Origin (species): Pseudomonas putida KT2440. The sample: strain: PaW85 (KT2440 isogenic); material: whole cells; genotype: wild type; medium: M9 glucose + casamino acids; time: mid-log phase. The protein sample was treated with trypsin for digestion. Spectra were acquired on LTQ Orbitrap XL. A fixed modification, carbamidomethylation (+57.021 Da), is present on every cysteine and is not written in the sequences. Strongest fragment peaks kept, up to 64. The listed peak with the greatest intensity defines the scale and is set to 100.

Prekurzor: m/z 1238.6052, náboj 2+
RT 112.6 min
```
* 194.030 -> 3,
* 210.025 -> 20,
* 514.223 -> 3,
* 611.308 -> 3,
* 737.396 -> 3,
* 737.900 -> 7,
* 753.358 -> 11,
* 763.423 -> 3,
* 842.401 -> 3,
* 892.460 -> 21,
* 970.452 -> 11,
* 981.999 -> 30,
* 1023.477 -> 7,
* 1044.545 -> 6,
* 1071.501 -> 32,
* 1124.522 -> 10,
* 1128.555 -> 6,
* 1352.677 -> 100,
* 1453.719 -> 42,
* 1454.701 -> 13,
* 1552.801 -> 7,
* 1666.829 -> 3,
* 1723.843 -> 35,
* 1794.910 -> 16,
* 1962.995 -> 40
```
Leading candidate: AQGEQPAAGNVTPAITGASSYTTQR (confidence 0.90)
Molecular formula: C103H166N32O39
Error: -1.3 ppm
Intensity explained: 81%
Species: Pseudomonas putida
Order not shown by the fragments: A1-Q5, P6-A7, P13-I15, G17-A18, S19-R25
Matched peaks:
m/z 514.223: b5
m/z 753.358: b8
m/z 842.401: y7
m/z 970.452: y9
m/z 981.999: y20²⁺
m/z 1023.477: b11
m/z 1071.501: y10
m/z 1124.522: b12
m/z 1352.677: y13
m/z 1453.719: y14
m/z 1552.801: y15
m/z 1666.829: y16
m/z 1723.843: y17
m/z 1794.910: y18
m/z 1962.995: y20